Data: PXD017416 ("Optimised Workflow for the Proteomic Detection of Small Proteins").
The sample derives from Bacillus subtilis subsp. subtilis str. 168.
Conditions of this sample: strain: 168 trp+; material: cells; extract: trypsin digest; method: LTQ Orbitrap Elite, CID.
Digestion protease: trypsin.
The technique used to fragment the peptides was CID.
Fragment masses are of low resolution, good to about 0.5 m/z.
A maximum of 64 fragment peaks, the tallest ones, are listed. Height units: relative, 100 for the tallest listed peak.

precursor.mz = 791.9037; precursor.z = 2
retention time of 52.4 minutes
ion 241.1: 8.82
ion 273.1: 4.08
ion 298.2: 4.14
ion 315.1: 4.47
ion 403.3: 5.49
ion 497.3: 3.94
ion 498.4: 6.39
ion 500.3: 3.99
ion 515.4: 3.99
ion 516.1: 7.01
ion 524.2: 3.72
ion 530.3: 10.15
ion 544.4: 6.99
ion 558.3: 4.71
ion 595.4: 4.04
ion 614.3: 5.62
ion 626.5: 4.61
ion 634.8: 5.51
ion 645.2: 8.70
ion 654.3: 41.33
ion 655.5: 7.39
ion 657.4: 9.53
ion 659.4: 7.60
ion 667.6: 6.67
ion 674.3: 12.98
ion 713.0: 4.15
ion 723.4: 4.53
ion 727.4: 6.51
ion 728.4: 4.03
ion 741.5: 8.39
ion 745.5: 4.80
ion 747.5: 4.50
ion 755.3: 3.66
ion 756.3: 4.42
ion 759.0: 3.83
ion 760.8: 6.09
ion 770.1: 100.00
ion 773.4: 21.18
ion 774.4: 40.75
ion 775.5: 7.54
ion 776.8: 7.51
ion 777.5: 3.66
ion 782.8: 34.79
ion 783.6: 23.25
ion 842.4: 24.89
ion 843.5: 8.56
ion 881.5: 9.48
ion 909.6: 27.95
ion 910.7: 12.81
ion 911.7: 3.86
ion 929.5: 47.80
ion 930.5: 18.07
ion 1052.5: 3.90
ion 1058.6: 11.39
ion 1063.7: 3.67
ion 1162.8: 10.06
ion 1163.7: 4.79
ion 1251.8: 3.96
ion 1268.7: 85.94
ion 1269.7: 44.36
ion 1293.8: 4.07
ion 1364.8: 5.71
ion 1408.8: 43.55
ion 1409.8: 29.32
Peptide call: [Carbamidomethyl]-TRPIESPAPGVMDR [0.80]
Peak assignments: 273.1: y2-NH3 | 298.2: b2-NH3 | 315.1: b2 | 403.3: y3-H2O | 497.3: a4 | 626.5: a5 | 634.8: y12²⁺ | 654.3: b5 | 655.5: b5+i | 657.4: y6-NH3 | 674.3: y6 | 713.0: y13²⁺ | 723.4: b6-H2O | 727.4: y7-H2O | 741.5: b6 | 745.5: y7 | 782.8: parent-H2O²⁺ | 842.4: y8 | 843.5: y8+i | 881.5: a8 | 909.6: b8 | 910.7: b8+i | 929.5: y9 | 930.5: y9+i | 1058.6: y10 | 1063.7: b10 | 1162.8: b11 | 1163.7: b11+i | 1251.8: y12-NH3 | 1268.7: y12 | 1269.7: y12+i | 1293.8: b12 | 1408.8: b13 | 1409.8: b13+i